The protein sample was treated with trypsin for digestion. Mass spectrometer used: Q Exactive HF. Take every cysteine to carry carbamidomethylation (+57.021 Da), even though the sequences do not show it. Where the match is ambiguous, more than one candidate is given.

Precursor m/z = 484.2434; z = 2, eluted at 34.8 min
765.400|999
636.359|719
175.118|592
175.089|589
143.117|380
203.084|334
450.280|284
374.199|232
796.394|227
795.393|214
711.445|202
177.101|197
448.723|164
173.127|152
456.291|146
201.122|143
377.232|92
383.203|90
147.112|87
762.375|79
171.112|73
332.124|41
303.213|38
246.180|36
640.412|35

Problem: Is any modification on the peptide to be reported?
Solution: No, none to report.

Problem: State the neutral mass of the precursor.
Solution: The value is 966.472 Da, the product of (m/z − 1.00728) and 2.

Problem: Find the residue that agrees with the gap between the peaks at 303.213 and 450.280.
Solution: The residue matching the gap of 147.067 is phenylalanine (F), residue mass 147.068.

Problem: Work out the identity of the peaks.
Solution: y1 175.118; y2 303.213; y3 450.280; y4 636.359; y5 765.400; y5(2+) 383.203; y6(2+) 448.723; b2 203.084; b3 332.124; y5-H2O(2+) 374.199; a2 175.089

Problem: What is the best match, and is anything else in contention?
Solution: AMEWFKR
Confidence: 99%
Other candidates: nothing close

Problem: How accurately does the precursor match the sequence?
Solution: We calculate m/z 484.2446, so the error is -2.4 ppm.

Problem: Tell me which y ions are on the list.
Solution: y1, y2, y3, y4, y5 and y6.

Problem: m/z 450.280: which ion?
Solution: The peak at m/z 450.280 is y3: the last 3 residues (FKR), charge 1+.

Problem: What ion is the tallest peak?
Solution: m/z 765.400 is identified as y5, representing the last 5 residues (EWFKR), charge 1+.